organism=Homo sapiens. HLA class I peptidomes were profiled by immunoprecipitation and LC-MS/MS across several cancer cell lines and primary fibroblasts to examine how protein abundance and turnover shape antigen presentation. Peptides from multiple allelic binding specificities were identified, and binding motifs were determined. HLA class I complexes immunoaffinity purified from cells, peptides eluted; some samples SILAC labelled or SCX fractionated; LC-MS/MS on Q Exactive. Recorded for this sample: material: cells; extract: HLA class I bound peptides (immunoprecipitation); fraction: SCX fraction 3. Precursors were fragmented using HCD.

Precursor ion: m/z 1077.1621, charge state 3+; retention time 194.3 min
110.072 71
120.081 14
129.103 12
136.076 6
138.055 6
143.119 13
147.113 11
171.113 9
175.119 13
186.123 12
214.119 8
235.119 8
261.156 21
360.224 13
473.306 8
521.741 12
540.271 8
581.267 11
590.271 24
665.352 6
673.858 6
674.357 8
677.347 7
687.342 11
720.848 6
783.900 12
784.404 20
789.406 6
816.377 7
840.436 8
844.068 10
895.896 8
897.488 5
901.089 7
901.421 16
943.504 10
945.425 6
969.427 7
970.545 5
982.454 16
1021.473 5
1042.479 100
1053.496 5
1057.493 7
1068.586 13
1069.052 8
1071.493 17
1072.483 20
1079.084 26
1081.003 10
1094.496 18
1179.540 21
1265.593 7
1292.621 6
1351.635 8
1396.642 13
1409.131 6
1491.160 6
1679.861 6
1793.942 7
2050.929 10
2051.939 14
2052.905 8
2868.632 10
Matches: {"VADQDGDSMATREELTAFLHPEEFPHMR": 0.90}
Mods: none
Precursor error: +1.2 ppm
Intensity explained: 50%
From protein: Reticulocalbin-3 (RCN3, Q96D15)
Residues: 174-201
Neutral mass: 3228.464 Da
Residues whose order the peaks leave open: V1-A2, D3-A17, P25-M27
Ion assignments:
y1 175.119
y4 540.271
y5 687.342
y6 816.377
y7 945.425
y8 1042.479
y8^2 521.741
y9 1179.540
y9^2 590.271
y10 1292.621
b2 171.113
b17^2 895.896
b18^2 969.427
b19 2050.929
b20^2 1094.496
y9-H2O^2 581.267
a2 143.119
precursor-NH3^3 1071.493
int HP 235.119
immonium H 110.072
immonium F 120.081
b19 M+1 2051.939